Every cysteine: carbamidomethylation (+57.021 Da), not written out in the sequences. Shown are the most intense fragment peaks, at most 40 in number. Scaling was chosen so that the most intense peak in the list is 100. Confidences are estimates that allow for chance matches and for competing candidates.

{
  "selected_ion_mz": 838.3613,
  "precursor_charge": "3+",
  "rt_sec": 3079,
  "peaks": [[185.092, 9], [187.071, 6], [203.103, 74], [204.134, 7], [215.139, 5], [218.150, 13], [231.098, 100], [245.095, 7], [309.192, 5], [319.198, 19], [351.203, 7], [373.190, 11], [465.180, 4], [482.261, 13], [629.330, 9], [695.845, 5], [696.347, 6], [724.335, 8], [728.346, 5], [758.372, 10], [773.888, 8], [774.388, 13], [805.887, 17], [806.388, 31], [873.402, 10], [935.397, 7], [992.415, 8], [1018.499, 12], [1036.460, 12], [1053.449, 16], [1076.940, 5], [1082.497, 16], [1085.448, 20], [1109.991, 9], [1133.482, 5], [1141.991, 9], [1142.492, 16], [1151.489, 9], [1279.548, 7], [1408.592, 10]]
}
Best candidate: TEIGENGM(+15.99)EKEQDYDEFYTAK, 99%
Formula: C107H157N25O43S
Monoisotopic mass: 2512.0588 Da
Mass error: +1.3 ppm
Share of listed intensity explained: 69%
Cleavages seen: 14 of 20
Source protein: Myosin heavy chain (EHI_110180, C4LU72)
Organism: Entamoeba histolytica
Identified fragments:
187.071: GE internal
203.103: a2
218.150: y2
231.098: b2
319.198: y3
482.261: y4
629.330: y5
758.372: y6
873.402: y7
935.397: y15^2+
992.415: y16^2+
1036.460: y8
1053.449: y18-64^2+
1076.940: y18-17^2+
1085.448: y18^2+
1109.991: y19-64^2+
1133.482: y9-18
1141.991: y19^2+
1142.492: y19^2+ isotope
1151.489: y9
1279.548: y10
1408.592: y11

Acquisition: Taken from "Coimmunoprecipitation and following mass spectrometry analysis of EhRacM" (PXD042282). Origin (species): Entamoeba histolytica HM-1:IMSS. Experimental condition: strain: HM-1:IMSS; material: trophozoites; genotype: empty vector (pEhEx-HA mock); treatment: DSP crosslinking; medium: BIS medium; extract: anti-HA co-immunoprecipitation eluate. enzyme=trypsin. The instrument in this experiment was Orbitrap Fusion Lumos.